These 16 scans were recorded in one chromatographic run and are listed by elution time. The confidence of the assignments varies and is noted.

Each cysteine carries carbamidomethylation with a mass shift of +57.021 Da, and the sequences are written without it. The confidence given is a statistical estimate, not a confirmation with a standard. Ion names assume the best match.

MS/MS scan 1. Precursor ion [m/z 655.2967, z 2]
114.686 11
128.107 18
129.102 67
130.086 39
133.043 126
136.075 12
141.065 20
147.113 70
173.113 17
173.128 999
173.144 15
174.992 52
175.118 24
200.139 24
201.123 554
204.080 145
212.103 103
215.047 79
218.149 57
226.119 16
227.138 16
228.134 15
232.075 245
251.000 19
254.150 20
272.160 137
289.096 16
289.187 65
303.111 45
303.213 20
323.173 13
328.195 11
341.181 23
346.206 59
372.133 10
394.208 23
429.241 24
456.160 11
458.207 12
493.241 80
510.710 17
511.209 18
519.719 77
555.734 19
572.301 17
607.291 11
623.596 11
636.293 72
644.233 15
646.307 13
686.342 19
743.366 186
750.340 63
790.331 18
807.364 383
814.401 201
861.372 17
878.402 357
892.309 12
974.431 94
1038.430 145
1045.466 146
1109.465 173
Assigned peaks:
ion	m/z
y1 +K	147.113
y2 +A	218.149
y3 +Q	346.206
y4 +M(+15.99)	493.241
y5 +E(+14.02)	636.293
y6 +N	750.340
y7 +G	807.364
y8 +A	878.402
y9 +C	1038.430
y9^2+	519.719
y10 +A	1109.465
b2 +SI	201.123
b3 +A	272.160
y1-H2O	129.102
y1-NH3	130.086
y2-H2O	200.139
y3-H2O	328.195
y4-CH4SO	429.241
y5-CH4SO	572.301
y6-CH4SO	686.342
y7-CH4SO	743.366
y7-NH3	790.331
y8-CH4SO	814.401
y8-NH3	861.372
y9-CH4SO	974.431
y9-H2O^2+	510.710
y9-NH3^2+	511.209
y10-CH4SO	1045.466
b3-H2O	254.150
a2	173.128
AC-CO internal	204.080
AC internal	232.075
CAG internal	289.096
ACA internal	303.111
immonium C(cam)	133.043
Peptide matches:
* SIACAGNE(+14.02)M(+15.99)QAK | probable, 90%
Modified residues: methylation on E8 and oxidation on M9; Chemical formula: C51H88N16O20S2; Error: -1.0 ppm; Explained intensity: 88%

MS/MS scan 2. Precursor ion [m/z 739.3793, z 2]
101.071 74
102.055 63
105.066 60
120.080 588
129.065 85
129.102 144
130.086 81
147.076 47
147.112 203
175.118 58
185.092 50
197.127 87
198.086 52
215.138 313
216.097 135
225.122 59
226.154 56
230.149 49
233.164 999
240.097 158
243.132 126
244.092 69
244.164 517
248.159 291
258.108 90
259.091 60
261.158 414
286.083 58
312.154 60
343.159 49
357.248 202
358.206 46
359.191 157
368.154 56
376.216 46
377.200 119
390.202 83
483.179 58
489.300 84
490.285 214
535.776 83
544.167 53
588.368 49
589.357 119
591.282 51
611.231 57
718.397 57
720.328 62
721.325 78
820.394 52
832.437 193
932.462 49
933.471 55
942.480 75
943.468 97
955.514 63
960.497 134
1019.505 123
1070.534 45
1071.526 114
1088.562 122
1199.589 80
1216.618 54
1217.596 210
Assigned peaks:
ion	m/z
y1 +K	147.112
y2 +T	248.159
y3 +E	377.200
y4 +L	490.285
y5 +V	589.357
y6 +Q(+0.98)	718.397
y7 +N	832.437
y8 +Q	960.497
y9 +Q	1088.562
y10 +E	1217.596
b2 +FL	261.158
b3 +E	390.202
y1-H2O	129.102
y1-NH3	130.086
y2-H2O	230.149
y3-H2O	359.191
y8-H2O	942.480
y8-NH3	943.468
y9-H2O	1070.534
y9-NH3	1071.526
y9-H2O^2+	535.776
y10-H2O	1199.589
a2	233.164
LE-CO internal	215.138
NQ(+0.98)-CO internal	216.097
LE-H2O internal	225.122
EQ-H2O internal	240.097
LE internal	243.132
NQ(+0.98) internal	244.092
EQ internal	258.108
NQ(+0.98)V internal	343.159
immonium Q	101.071
immonium E	102.055
immonium F	120.080
Peptide matches:
* FLEQQNQ(+0.98)VLETK | probable, 90%
* FLEQQN(+0.98)QVLETK | unlikely, 5%
Too few site-determining ions to place the modification firmly.
Modified residues: deamidation on Q7; Chemical formula: C65H104N16O23; Error: -1.3 ppm; Explained intensity: 70%

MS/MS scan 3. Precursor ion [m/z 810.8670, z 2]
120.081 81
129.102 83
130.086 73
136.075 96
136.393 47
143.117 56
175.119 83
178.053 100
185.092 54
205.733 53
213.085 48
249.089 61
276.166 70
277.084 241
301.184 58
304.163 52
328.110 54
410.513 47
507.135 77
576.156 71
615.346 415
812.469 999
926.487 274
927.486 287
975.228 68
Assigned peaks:
ion	m/z
y1 +R	175.119
y2 +T	276.166
y5 +PEI	615.346
y8 +DPV	926.487
b2 +M(+15.99)E	277.084
b4 +DD	507.135
b2-CH4SO	213.085
b5-H2O	576.156
a2	249.089
y8 13C	927.486
Peptide matches:
* M(+15.99)EDDSVDPVPEITR picked at isotope +2 | probable, 85%
Modified residues: oxidation on M1; Chemical formula: C66H107N17O28S; Explained intensity: 46%

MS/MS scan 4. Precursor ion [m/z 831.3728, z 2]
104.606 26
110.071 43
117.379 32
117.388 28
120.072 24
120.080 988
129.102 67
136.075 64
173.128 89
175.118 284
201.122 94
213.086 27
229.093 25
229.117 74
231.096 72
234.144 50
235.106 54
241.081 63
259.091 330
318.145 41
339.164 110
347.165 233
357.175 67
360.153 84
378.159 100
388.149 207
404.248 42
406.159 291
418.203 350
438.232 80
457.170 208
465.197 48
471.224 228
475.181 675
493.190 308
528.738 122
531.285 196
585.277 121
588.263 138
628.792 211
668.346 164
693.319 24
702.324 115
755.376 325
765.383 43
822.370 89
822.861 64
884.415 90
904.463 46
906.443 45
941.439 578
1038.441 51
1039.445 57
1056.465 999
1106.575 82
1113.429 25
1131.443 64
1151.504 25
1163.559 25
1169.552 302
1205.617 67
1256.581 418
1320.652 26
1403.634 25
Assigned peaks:
ion	m/z
y1 +R	175.118
y3 +GD	347.165
y4 +A	418.203
y5 +L	531.285
y6 +H	668.346
y7 +S	755.376
y8 +E	884.415
y9 +G	941.439
y9^2+	471.224
y10 +D	1056.465
y10^2+	528.738
y11 +I	1169.552
y11^2+	585.277
y12 +S	1256.581
y12^2+	628.792
y13 +F	1403.634
y13^2+	702.324
b2 +(+27.99)-ET	259.091
b3 +F	406.159
b4 +S	493.190
b10	1131.443
y10-NH3	1039.445
y13-H2O^2+	693.319
b2-H2O	241.081
b3-H2O	388.149
b4-H2O	475.181
b5-H2O	588.263
a2	231.096
a4	465.197
precursor-H2O^2+	822.370
precursor-NH3^2+	822.861
SI-CO internal	173.128
SI internal	201.122
ID internal	229.117
FS internal	235.106
LAGD internal	357.175
immonium H	110.071
immonium F	120.080
Peptide matches:
* (+27.99)-ETFSIDGESHLAGDR | likely, 80%
* ET(+27.99)FSIDGESHLAGDR | unlikely, 10%
Too few site-determining ions to place the modification firmly.

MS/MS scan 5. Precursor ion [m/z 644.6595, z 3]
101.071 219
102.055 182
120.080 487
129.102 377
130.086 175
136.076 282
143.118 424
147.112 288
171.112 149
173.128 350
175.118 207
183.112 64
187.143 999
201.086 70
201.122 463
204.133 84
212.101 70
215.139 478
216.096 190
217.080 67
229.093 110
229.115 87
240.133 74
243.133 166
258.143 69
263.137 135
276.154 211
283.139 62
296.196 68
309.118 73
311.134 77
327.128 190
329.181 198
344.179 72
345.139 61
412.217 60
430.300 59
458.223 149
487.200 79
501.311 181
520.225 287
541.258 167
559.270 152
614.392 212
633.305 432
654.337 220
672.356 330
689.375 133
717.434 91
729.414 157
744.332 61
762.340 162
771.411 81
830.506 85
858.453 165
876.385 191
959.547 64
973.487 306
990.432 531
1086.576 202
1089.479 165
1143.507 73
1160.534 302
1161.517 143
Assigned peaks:
ion	m/z
y1 +K	147.112
y2 +E	276.154
y4 +DE	520.225
y5 +L	633.305
y6 +E	762.340
y7 +N	876.385
y8 +N	990.432
y10 +AV	1160.534
b2 +TL	215.139
b3 +E	344.179
b5 +SQ	559.270
b6 +L	672.356
b7 +V	771.411
y1-H2O	129.102
y1-NH3	130.086
y2-H2O	258.143
y6-H2O	744.332
y8-NH3^2+	487.200
y10-NH3	1143.507
b5-H2O	541.258
b6-H2O	654.337
a2	187.143
VA-CO internal	143.118
VA internal	171.112
LD-CO internal	201.122
SQ internal	216.096
ES internal	217.080
NN internal	229.093
LD internal	229.115
LE internal	243.133
ESQ-H2O internal	327.128
SQL internal	329.181
ESQ internal	345.139
LESQ internal	458.223
immonium Q	101.071
immonium E	102.055
Peptide matches:
* TLESQLVAVNNELDEEK picked at isotope +1 | confident, 99%
Modified residues: none; Chemical formula: C81H135N21O33; Explained intensity: 67%

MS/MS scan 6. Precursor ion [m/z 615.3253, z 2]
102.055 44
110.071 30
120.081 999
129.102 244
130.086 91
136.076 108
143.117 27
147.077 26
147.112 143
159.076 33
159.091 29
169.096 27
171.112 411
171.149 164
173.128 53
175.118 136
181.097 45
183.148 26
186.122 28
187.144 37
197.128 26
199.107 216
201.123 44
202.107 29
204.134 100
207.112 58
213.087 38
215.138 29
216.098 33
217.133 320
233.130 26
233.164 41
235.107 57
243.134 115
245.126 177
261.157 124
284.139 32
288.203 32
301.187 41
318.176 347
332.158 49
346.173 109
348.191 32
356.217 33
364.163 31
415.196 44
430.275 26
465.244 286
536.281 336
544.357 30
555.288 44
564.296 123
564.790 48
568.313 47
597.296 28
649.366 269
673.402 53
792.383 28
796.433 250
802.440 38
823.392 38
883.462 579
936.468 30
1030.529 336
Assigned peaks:
ion	m/z
y1 +K	147.112
y2 +G	204.134
y3 +G	261.157
y4 +G	318.176
y5 +F	465.244
y6 +A	536.281
y7 +I	649.366
y8 +F	796.433
y9 +S	883.462
y10 +F	1030.529
y11^2+ +P	564.296
b2 +TP	199.107
b3 +F	346.173
y1-H2O	129.102
y1-NH3	130.086
y2-H2O	186.122
y11-H2O^2+	555.288
b2-H2O	181.097
b4-H2O	415.196
a2	171.112
FS-CO internal	207.112
PF-CO internal	217.133
FS internal	235.107
PF internal	245.126
PFS internal	332.158
SFI internal	348.191
immonium F	120.081
Peptide matches:
* TPFSFIAFGGGK picked at isotope +1 | confident, 99%
Modified residues: none; Chemical formula: C60H85N13O15; Explained intensity: 78%

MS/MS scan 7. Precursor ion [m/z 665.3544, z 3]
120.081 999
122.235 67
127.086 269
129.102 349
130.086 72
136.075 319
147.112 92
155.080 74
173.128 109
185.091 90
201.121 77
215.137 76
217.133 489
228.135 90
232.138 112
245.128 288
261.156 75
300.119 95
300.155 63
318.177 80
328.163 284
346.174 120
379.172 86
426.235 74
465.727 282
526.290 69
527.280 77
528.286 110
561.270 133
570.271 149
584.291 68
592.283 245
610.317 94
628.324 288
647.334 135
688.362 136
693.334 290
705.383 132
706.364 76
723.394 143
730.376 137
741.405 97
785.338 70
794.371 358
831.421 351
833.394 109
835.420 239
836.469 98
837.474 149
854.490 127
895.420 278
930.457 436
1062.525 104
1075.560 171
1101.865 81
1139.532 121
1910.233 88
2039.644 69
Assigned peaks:
ion	m/z
y2 +GR	232.138
y3 +M(+15.99)	379.172
y5 +NV	592.283
y6 +T	693.334
y7 +T	794.371
y8 +T	895.420
y10 +PF	1139.532
y10^2+	570.271
b3 +TPT	300.155
b5 +LN	527.280
b6 +T	628.324
b7 +L	741.405
b8 +L	854.490
y5-CH4SO	528.286
y7-CH4SO	730.376
y8-CH4SO	831.421
y10-H2O^2+	561.270
b6-H2O	610.317
b7-H2O	723.394
b8-H2O	836.469
b8-NH3	837.474
PFT-H2O internal	328.163
PFT internal	346.174
immonium F	120.081
Peptide matches:
* TPTLNTLLPFTTTNVM(+15.99)GR picked at isotope +1 | confident, 99%
Modified residues: oxidation on M16; Chemical formula: C87H145N23O28S; Explained intensity: 49%

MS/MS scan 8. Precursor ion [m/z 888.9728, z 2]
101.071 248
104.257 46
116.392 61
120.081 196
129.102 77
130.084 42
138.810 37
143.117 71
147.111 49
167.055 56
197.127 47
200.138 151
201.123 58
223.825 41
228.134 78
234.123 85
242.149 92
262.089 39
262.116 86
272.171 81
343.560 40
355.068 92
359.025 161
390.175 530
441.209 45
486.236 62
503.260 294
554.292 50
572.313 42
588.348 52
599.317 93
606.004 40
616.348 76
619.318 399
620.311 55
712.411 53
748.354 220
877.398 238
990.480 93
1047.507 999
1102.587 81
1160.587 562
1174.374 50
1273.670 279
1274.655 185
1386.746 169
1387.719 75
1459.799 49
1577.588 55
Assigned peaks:
ion	m/z
y2 +PR	272.171
y5 +PYS	619.318
y6 +E	748.354
y7 +E	877.398
y8 +L	990.480
y9 +G	1047.507
y10 +I	1160.587
y11 +L	1273.670
y12 +L	1386.746
b2 +NF	262.116
b3 +Q	390.175
b4 +L	503.260
b5 +L	616.348
b4-NH3	486.236
b5-NH3	599.317
a2	234.123
a5	588.348
QL internal	242.149
immonium Q	101.071
immonium F	120.081
Peptide matches:
* NFQLLIGLEEPYSPR picked at isotope +1 | confident, 99%
Modified residues: none; Chemical formula: C82H126N20O24; Explained intensity: 72%

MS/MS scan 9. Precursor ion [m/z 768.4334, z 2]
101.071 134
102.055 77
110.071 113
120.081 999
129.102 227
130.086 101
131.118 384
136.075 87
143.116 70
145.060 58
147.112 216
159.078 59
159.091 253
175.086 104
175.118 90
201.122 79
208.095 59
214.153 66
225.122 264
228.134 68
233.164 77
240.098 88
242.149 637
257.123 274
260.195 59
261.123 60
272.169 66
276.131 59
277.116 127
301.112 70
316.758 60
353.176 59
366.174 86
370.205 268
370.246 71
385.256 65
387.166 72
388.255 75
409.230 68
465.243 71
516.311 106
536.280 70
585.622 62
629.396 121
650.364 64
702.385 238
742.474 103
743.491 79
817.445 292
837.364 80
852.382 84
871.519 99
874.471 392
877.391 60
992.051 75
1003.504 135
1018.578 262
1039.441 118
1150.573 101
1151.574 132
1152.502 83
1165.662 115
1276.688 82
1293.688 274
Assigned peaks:
ion	m/z
y1 +K	147.112
y2 +I	260.195
y3 +Q	388.255
y4 +Q	516.311
y5 +L	629.396
y6 +I	742.474
y7 +E	871.519
y8 +F	1018.578
y9 +F	1165.662
b2 +IQ	242.149
b3 +Q	370.205
y1-H2O	129.102
y1-NH3	130.086
y10-NH3	1276.688
y11-H2O^2+	702.385
b2-NH3	225.122
b3-NH3	353.176
a2	214.153
QQ internal	257.123
QF internal	276.131
FE internal	277.116
immonium Q	101.071
immonium E	102.055
immonium F	120.081
Peptide matches:
* IQQFFEILQQIK picked at isotope +1 | confident, 99%
Modified residues: none; Chemical formula: C73H115N17O19; Explained intensity: 52%

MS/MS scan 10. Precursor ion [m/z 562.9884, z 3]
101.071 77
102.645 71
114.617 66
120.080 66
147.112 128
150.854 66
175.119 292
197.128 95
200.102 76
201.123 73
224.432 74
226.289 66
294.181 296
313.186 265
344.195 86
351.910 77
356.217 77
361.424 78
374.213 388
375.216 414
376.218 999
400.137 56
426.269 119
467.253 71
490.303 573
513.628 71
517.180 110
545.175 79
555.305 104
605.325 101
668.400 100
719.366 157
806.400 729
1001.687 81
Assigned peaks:
ion	m/z
y1 +K	147.112
y2 +F	294.181
y3^2+ +V	197.128
y4 +P	490.303
y5 +D	605.325
y6 +N	719.366
y7 +S	806.400
b3 +LAQ	313.186
b4 +L	426.269
b6 +LE	668.400
y3-NH3	376.218
AQ internal	200.102
IS internal	201.123
PVF internal	344.195
LLE internal	356.217
immonium Q	101.071
immonium F	120.080
Peptide matches:
* LAQLLEVISNDPVFK picked at isotope +1 | confident, 99%
Modified residues: none; Chemical formula: C78H128N18O23; Explained intensity: 65%

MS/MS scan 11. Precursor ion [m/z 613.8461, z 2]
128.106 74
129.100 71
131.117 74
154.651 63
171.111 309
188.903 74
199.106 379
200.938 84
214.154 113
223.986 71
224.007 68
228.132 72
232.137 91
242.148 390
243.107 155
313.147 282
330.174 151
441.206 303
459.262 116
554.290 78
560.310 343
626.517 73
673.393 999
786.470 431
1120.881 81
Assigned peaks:
ion	m/z
y2 +GR	232.137
y4 +NI	459.262
y5 +T	560.310
y6 +L	673.393
y7 +I	786.470
b2 +(+27.99)-GL	199.106
b3 +N	313.147
b4 +Q	441.206
b5 +I	554.290
a2	171.111
QI-CO internal	214.154
LN internal	228.132
QI internal	242.148
NQ internal	243.107
Peptide matches:
* (+27.99)-GLNQILTNIGR | probable, 85%
Modified residues: formylation on the N-terminus; Chemical formula: C52H91N17O17; Error: -0.2 ppm; Explained intensity: 82%

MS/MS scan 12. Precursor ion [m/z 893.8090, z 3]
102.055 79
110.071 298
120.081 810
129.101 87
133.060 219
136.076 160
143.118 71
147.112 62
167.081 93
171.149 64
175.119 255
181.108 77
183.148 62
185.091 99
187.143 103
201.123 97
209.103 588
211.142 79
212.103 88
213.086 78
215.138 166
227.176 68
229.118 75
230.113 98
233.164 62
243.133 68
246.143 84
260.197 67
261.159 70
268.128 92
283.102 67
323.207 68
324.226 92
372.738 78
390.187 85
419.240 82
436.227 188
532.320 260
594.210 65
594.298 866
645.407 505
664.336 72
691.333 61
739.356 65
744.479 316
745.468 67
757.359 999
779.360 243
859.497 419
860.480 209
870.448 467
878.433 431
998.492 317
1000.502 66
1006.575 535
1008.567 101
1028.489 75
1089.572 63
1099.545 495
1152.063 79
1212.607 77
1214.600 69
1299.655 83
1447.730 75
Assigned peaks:
ion	m/z
y1 +R	175.119
y3 +FN	436.227
y5 +GT	594.298
y6 +Y	757.359
y7 +I	870.448
y8 +Q	998.492
y9 +T	1099.545
y11 +SL	1299.655
b2 +HA	209.103
b4 +PI	419.240
b5 +L	532.320
b6 +L	645.407
b6^2+	323.207
b7 +V	744.479
b7^2+	372.738
b8 +D	859.497
b9 +F	1006.575
y6-H2O	739.356
b14-H2O	1447.730
a2	181.108
PS-H2O internal	167.081
PI-CO internal	183.148
PS internal	185.091
LT-CO internal	187.143
SL internal	201.123
PI internal	211.142
TQ-H2O internal	212.103
LT internal	215.138
IL internal	227.176
TQ internal	230.113
PIL internal	324.226
immonium H	110.071
immonium F	120.081
immonium Y	136.076
Peptide matches:
* HAPILLVDFPSTSSLTQIYGTFNR picked at isotope +2 | confident, 99%
Modified residues: none; Chemical formula: C123H189N31O36; Explained intensity: 75%

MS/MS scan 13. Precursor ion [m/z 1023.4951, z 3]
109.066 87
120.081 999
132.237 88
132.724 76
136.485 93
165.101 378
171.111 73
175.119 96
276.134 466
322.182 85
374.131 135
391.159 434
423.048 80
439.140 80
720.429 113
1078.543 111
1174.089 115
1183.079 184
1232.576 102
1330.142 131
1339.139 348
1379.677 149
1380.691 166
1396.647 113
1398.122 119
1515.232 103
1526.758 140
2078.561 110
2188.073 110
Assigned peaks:
ion	m/z
y1 +R	175.119
y2 +F	322.182
y6	720.429
y9 +NED	1078.543
y12 +STL	1379.677
y13 +F	1526.758
y24^2+	1339.139
y25^2+ +D	1396.647
b2 +FQ	276.134
b3 +D	391.159
y24-H2O^2+	1330.142
b3-NH3	374.131
immonium F	120.081
y12 13C	1380.691
Peptide matches:
* FQDPTDGEQTLTAHFSTLNEDIITAFR picked at isotope +1 | probable, 90%
Modified residues: none; Chemical formula: C135H203N35O47; Explained intensity: 66%

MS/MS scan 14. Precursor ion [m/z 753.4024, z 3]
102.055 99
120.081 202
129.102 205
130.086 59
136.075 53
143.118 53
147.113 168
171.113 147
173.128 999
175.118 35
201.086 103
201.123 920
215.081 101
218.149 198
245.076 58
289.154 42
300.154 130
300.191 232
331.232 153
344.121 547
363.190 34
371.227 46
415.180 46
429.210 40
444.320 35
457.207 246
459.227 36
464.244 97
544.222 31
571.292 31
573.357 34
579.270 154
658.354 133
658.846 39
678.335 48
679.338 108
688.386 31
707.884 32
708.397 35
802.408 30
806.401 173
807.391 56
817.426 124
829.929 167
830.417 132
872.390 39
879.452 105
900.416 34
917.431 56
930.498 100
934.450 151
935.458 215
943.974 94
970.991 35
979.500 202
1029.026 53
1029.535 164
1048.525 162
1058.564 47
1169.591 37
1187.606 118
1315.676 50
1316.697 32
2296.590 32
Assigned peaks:
ion	m/z
y1 +K	147.113
y2 +A	218.149
y3 +L	331.232
y4 +I	444.320
y5 +E	573.357
y6 +D	688.386
y7 +E	817.426
y8 +L	930.498
y9 +Q	1058.564
y10 +E	1187.606
y11^2+ +K	658.354
y12^2+ +V	707.884
y14^2+ +DE	829.929
y15^2+ +V	879.452
y16^2+ +E	943.974
y17^2+ +A	979.500
y18^2+ +V	1029.026
b2 +SL	201.123
b3 +V	300.191
b4 +A	371.227
y1-H2O	129.102
y1-NH3	130.086
y10-H2O	1169.591
y16-NH3^2+	935.458
y17-NH3^2+	970.991
a2	173.128
VA-CO internal	143.118
VA internal	171.113
AE internal	201.086
DE internal	245.076
VAE internal	300.154
AEVD internal	415.180
immonium E	102.055
y18^2+ 13C	1029.535
Peptide matches:
* SLVAEVDEVKEQLEDEILAK picked at isotope +1 | confident, 99%
Modified residues: none; Chemical formula: C98H165N23O37; Explained intensity: 65%

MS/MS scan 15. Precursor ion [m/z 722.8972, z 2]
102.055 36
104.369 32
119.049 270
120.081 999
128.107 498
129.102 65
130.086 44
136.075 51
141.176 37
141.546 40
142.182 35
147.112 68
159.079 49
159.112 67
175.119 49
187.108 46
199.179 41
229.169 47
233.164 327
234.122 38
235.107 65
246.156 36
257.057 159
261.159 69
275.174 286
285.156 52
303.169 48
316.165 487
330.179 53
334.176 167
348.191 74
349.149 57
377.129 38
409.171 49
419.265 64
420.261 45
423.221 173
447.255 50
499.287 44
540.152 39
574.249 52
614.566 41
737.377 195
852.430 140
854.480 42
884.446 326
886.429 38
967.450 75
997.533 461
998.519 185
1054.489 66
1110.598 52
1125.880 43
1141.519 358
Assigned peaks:
ion	m/z
y1 +K	147.112
y3 +FE	423.221
y6 +SNI	737.377
y7 +F	884.446
y8 +L	997.533
y9 +I	1110.598
b2 +VS	187.108
b3 +F	334.176
b4 +I	447.255
y1-H2O	129.102
y1-NH3	130.086
b3-H2O	316.165
a2	159.112
a4	419.265
FI-CO internal	233.164
SF internal	235.107
FI internal	261.159
SFI-H2O internal	330.179
SFI internal	348.191
FSN internal	349.149
immonium E	102.055
immonium F	120.081
Peptide matches:
* VSFILFSNIFEK picked at isotope +1 | confident, 99%
Modified residues: none; Chemical formula: C71H106N14O18; Explained intensity: 57%

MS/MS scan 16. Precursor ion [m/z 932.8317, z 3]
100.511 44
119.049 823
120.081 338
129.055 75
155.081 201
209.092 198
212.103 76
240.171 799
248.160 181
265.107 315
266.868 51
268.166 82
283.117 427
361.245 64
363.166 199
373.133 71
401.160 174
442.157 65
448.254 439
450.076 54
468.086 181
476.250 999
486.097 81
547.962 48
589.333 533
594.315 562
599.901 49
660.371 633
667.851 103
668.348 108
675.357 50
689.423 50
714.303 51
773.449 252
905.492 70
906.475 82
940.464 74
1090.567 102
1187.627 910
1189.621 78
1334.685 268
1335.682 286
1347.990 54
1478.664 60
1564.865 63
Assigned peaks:
ion	m/z
y2 +TK	248.160
y3 +I	361.245
y6 +NTL	689.423
y8 +TD	905.492
y10 +NA	1090.567
y11 +P	1187.627
y11^2+	594.315
y12 +F	1334.685
y12^2+	667.851
b2-NH3	209.092
b4-NH3	363.166
b5-NH3	476.250
b6-NH3	589.333
b7-NH3	660.371
b8-NH3	773.449
PG internal	155.081
PN internal	212.103
PGI internal	268.166
DEQ internal	373.133
immonium F	120.081
y12^2+ 13C	668.348
y12 13C	1335.682
Peptide matches:
* QPPGILALLDEQSVFPNATDNTLITK picked at isotope +1 | possible, 50%
* Q(+0.98)PPGILALLDEQSVFPNATDNTLITK | possible, 40%
Either deamidation, or the instrument picked a heavier isotope.

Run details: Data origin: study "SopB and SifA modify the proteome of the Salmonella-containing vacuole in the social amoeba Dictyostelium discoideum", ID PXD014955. Species listed for the study: Dictyostelium discoideum and Salmonella enterica subsp. enterica serovar Typhimurium str. 14028S. The sample: fraction: gel slice 3. enzyme=trypsin. Setup: Q Exactive, HCD.